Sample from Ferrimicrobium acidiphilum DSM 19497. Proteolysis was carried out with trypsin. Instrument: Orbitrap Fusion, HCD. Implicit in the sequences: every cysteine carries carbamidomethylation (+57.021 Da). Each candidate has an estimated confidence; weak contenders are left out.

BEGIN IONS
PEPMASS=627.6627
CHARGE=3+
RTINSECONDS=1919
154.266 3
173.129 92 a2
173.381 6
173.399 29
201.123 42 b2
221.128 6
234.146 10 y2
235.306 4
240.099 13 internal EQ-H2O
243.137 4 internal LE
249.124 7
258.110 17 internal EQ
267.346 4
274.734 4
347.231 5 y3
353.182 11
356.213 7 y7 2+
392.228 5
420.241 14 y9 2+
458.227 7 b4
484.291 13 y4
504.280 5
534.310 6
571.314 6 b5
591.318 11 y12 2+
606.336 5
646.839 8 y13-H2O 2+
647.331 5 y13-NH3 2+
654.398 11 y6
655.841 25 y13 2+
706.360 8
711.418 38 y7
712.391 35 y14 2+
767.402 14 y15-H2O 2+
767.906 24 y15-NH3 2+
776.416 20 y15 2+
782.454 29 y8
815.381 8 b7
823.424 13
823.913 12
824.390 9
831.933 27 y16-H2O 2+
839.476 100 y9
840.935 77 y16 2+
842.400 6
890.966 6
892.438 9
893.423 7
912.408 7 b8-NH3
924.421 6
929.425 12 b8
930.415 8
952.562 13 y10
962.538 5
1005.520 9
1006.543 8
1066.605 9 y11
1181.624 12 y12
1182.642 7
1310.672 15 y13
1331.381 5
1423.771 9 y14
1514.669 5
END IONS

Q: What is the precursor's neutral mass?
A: From (m/z − 1.00728) × 3 we get 1879.966 Da.

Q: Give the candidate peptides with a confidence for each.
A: TVEQLEDNLGAGGLHLSK
Probability: 0.99